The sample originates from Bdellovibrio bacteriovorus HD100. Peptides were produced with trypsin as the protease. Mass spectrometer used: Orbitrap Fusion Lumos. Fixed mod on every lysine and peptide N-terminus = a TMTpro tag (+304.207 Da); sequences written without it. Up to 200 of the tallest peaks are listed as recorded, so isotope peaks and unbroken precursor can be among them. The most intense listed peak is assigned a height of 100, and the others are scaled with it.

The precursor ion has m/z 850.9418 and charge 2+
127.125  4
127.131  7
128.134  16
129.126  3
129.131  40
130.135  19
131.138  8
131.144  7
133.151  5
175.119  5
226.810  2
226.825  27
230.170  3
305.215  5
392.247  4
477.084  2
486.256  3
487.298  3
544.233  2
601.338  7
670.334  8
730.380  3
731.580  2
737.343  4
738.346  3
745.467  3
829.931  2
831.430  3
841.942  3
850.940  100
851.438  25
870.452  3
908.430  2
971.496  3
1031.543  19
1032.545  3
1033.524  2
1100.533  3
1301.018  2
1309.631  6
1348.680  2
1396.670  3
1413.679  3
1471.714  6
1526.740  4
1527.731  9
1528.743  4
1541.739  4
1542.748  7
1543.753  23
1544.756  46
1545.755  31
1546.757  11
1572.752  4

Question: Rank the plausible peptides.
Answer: SYDSLTENQALR (prob. 0.99)

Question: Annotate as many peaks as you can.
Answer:
127.13,reporter ion
127.13,reporter ion
128.13,reporter ion
129.13,reporter ion
129.13,reporter ion
130.14,reporter ion
131.14,reporter ion
131.14,reporter ion
133.15,reporter ion
175.12,y(1)+
305.22,whole tag
392.25,b(1)+
487.30,y(4)+
601.34,y(5)+
670.33,b(3)+
730.38,y(6)+
831.43,y(7)+
841.94,prec-H2O++
850.94,prec++
851.44,prec++ M+1
870.45,b(5)+
971.50,b(6)+
1031.54,y(9)+
1032.55,y(9)+ M+1
1100.53,b(7)+
1309.63,y(11)+
1396.67,b(10)-NH3+
1413.68,b(10)+
1526.74,b(11)+

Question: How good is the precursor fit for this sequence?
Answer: m/z (calc) = 850.9424; error = -0.7 ppm.

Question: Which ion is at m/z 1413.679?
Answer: The signal at m/z 1413.679 is annotated b(10)+: the first 10 residues (SYDSLTENQA), charge 1+.

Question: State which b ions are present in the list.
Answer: b1, b3, b5, b6, b7, b10 and b11.

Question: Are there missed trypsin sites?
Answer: No, none.